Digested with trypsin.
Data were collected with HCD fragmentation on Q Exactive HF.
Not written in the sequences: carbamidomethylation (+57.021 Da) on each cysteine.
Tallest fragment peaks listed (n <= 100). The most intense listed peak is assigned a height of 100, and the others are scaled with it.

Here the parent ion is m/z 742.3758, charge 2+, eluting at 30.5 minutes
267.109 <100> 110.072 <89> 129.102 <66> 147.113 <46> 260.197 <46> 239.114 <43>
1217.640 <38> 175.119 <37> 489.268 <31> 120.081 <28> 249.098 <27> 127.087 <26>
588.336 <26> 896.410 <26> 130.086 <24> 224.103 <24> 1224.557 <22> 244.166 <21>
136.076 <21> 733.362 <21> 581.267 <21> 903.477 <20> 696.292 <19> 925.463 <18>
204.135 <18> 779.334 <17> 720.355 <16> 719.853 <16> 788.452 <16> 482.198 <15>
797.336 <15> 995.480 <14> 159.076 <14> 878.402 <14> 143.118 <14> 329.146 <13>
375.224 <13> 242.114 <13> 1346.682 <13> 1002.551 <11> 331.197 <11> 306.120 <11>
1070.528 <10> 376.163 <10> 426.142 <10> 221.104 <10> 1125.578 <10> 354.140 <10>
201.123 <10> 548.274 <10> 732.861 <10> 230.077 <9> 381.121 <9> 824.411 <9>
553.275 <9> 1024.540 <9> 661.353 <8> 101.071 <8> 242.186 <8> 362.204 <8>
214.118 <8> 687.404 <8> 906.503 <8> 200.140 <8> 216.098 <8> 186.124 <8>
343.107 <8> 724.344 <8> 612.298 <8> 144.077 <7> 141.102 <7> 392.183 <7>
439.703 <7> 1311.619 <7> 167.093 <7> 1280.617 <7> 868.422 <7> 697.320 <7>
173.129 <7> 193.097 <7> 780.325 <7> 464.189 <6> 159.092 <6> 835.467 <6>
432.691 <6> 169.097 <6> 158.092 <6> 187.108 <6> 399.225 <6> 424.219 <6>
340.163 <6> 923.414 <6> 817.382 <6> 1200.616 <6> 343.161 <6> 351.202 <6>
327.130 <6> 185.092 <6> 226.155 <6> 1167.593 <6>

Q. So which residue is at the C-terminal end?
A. K = lysine.

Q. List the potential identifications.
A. HESQVDTVVNDLK
Chance of being right: 0.99

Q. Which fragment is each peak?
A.
ion	m/z
y(1) +K	147.11
y(2) +L	260.20
y(3) +D	375.22
y(4) +N	489.27
y(5) +V	588.34
y(6) +V	687.40
y(7) +T	788.45
y(8) +D	903.48
y(9) +V	1002.55
y(11) +SQ	1217.64
y(12) +E	1346.68
b(2) +HE	267.11
b(3) +S	354.14
b(4) +Q	482.20
b(5) +V	581.27
b(6) +D	696.29
b(7) +T	797.34
b(8) +V	896.41
b(9) +V	995.48
b(11) +ND	1224.56
y(1)-H2O	129.10
y(1)-NH3	130.09
y(2)-H2O	242.19
y(11)-NH3	1200.62
b(2)-H2O	249.10
b(4)-H2O	464.19
b(7)-H2O	779.33
b(8)-H2O	878.40
b(8)-H2O++	439.70
a(2)	239.11
a(5)	553.28
a(8)	868.42
prec-H2O++	733.36
int. TV-CO	173.13
int. VN-CO	186.12
int. TV	201.12
int. VN	214.12
int. SQ	216.10
int. ND	230.08
int. VND	329.15
int. QVD	343.16
immonium Q	101.07
immonium H	110.07

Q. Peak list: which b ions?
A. b2, b3, b4, b5, b6, b7, b8, b9 and b11.